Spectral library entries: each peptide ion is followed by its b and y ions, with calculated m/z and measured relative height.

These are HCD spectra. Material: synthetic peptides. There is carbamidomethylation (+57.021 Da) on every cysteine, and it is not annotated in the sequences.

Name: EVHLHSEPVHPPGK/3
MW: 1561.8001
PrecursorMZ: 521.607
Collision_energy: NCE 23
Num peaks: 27
147.113 9 y1
229.118 14 b2
268.153 28 y5(2+)
301.187 6 y3
352.180 6 b6(2+)
366.214 100 y7(2+)
398.240 95 y4
416.701 75 b7(2+)
465.227 14 b8(2+)
474.251 32 y9(2+)
479.261 19 b4
514.762 11 b9(2+)
535.299 25 y5
542.780 53 y10(2+)
583.291 60 b10(2+)
599.322 46 y11(2+)
616.320 14 b5
634.367 3 y6
667.852 97 y12(2+)
703.352 4 b6
708.855 20 b13(2+)
731.420 90 y7
832.395 26 b7
860.462 4 y8
947.495 5 y9
1028.516 13 b9
1084.553 3 y10

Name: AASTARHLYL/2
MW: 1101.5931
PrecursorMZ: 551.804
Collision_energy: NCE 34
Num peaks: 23
132.102 6 y1
143.081 45 b2
230.114 8 b3
295.165 57 y2
331.161 1 b4
348.183 59 b7(2+)
402.198 1 b5
404.725 71 b8(2+)
408.249 2 y3
437.251 7 y7(2+)
480.767 22 y8(2+)
486.257 25 b9(2+)
516.285 17 y9(2+)
545.308 4 y4
558.299 24 b6
695.358 100 b7
701.409 10 y5
772.446 22 y6
808.442 52 b8
873.494 25 y7
960.526 64 y8
971.506 4 b9
1031.563 7 y9

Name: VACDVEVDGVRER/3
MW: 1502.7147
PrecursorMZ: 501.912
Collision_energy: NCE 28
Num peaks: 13
171.113 12 b2
175.119 2 y1
308.680 9 y5(2+)
331.143 2 b3
366.193 1 y6(2+)
415.728 5 y7(2+)
446.170 2 b4
480.249 11 y8(2+)
529.783 24 y9(2+)
587.297 34 y10(2+)
616.353 7 y5
667.312 100 y11(2+)
702.830 66 y12(2+)

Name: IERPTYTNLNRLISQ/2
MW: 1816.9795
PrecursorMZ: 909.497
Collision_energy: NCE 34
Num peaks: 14
147.076 37 y1
234.108 21 y2
243.134 16 b2
399.235 56 b3
679.862 30 b11(2+)
710.383 10 y12(2+)
730.421 11 y6
788.434 42 y13(2+)
836.462 30 b14(2+)
975.489 13 b8
1058.595 13 y9
1088.573 13 b9
1221.659 12 y10
1419.759 100 y12

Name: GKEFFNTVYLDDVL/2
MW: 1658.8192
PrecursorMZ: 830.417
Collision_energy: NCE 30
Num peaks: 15
132.102 66 y1
186.124 39 b2
231.170 61 y2
315.166 34 b3
462.235 41 b4
600.308 9 b10(2+)
609.303 52 b5
723.346 21 b6
737.372 9 y6
824.394 34 b7
923.462 100 b8
1086.526 59 b9
1199.609 21 b10
1314.636 15 b11
1429.663 74 b12

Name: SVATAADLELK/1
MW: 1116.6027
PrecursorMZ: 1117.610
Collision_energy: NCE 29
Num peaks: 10
260.197 23 y2
502.324 84 y4
616.294 54 b7
617.350 42 y5
688.388 52 y6
729.378 29 b8
759.425 26 y7
858.420 100 b9
931.509 55 y9
971.504 35 b10

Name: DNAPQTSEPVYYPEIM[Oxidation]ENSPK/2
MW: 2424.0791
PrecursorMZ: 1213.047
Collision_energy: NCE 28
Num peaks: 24
230.077 11 b2
244.166 10 y2
301.114 11 b3
331.198 6 y3
445.241 4 y4
526.226 11 b5
574.283 7 y5
627.273 17 b6
714.305 12 b7
721.319 14 y6
791.877 4 y13(2+)
834.403 8 y7
843.348 34 b8
963.445 4 y8
1039.469 7 b10
1060.498 100 y9
1062.993 86 y18(2+)
1098.512 14 y19(2+)
1202.532 8 b11
1223.561 42 y10
1365.596 6 b12
1386.625 17 y11
1485.693 3 y12
1582.746 24 y13

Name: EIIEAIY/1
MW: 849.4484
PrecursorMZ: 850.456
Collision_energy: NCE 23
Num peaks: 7
243.134 8 b2
356.218 8 b3
485.261 13 b4
495.245 6 y4
556.298 100 b5
608.329 3 y5
669.382 62 b6

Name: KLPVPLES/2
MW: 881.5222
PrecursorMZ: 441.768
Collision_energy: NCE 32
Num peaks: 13
106.050 56 y1
235.092 12 y2
242.186 13 b2
268.184 9 b5(2+)
339.239 9 b3
348.177 2 y3
438.307 100 b4
445.229 27 y4
535.360 19 b5
544.298 3 y5
641.350 2 y6
648.444 32 b6
777.487 7 b7

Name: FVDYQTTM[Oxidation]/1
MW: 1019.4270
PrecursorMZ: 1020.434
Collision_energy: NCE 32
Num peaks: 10
166.053 38 y1
247.144 31 b2
267.101 39 y2
362.171 100 b3
368.149 18 y3
496.207 8 y4
525.234 17 b4
653.293 11 b5
659.271 3 y5
754.341 5 b6